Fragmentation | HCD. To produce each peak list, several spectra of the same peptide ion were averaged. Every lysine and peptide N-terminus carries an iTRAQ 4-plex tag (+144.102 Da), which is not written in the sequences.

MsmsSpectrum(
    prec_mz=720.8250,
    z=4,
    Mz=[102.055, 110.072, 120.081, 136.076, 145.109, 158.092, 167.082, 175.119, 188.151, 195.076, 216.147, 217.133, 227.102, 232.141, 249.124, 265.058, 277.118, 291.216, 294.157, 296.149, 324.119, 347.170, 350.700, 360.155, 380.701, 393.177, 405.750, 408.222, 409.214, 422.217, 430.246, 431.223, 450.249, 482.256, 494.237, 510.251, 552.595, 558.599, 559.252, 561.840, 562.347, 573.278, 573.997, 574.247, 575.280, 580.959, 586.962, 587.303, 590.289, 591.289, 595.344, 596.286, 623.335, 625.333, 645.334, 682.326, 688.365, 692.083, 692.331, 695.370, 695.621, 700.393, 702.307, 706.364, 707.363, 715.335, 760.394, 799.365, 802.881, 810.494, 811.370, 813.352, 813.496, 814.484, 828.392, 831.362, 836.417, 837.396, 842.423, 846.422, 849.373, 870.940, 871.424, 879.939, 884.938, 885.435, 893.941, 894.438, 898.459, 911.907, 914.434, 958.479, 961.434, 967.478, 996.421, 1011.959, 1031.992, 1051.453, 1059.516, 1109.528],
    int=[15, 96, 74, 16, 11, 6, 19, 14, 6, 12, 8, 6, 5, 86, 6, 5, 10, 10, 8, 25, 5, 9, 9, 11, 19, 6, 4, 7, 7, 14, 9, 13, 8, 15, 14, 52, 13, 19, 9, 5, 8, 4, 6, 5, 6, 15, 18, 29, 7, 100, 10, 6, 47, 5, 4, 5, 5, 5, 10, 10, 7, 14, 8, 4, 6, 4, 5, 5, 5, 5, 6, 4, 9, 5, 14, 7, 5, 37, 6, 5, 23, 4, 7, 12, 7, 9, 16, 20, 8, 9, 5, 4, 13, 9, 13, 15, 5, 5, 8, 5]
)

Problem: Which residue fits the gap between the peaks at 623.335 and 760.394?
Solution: The gap is 137.059, which matches histidine (H), residue mass 137.059.

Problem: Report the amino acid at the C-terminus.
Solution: R = arginine.

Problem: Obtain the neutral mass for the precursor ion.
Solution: Taking the proton mass 1.00728 off the m/z and then multiplying by 4 gives 2879.271 Da.

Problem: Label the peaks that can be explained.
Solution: 175.119 = y1 | 232.141 = y2 | 347.170 = y3 | 494.237 = y4 | 591.289 = y5 | 296.149 = y5++ | 849.373 = y7 | 1109.528 = y9 | 216.147 = b1 | 510.251 = b3 | 623.335 = b4 | 760.394 = b5 | 380.701 = b5++ | 431.223 = b6++ | 802.881 = b13++ | 158.092 = y1-NH3 | 573.278 = y5-H2O | 831.362 = y7-H2O | 911.907 = y16-H3PO4++ | 961.434 = y17-H3PO4++ | 1011.959 = y18-H3PO4++ | 422.217 = b6-H2O++ | 837.396 = b14-H3PO4++ | 893.941 = b15-H3PO4++ | 967.478 = b16-H3PO4++ | 1031.992 = b17-H3PO4++ | 188.151 = a1 | 482.256 = a3 | 595.344 = a4 | 227.102 = int. EP | 249.124 = int. FE-CO | 277.118 = int. FE | 360.155 = int. PFD | 102.055 = imm(E) | 110.072 = imm(H) | 120.081 = imm(F) | 136.076 = imm(Y) | 145.109 = intact tag | 894.438 = b15-H3PO4++ isotope

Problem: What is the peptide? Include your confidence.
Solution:
- AMYLHTVSDRDNGS[+79.9663]IFEEPFDGR (prob. 90%)
- AMYLHTVS[+79.9663]DRDNGSIFEEPFDGR (prob. 5%)

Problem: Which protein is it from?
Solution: Scavenger receptor class A member 5 (Scara5, Q8K299), residues 5 to 27.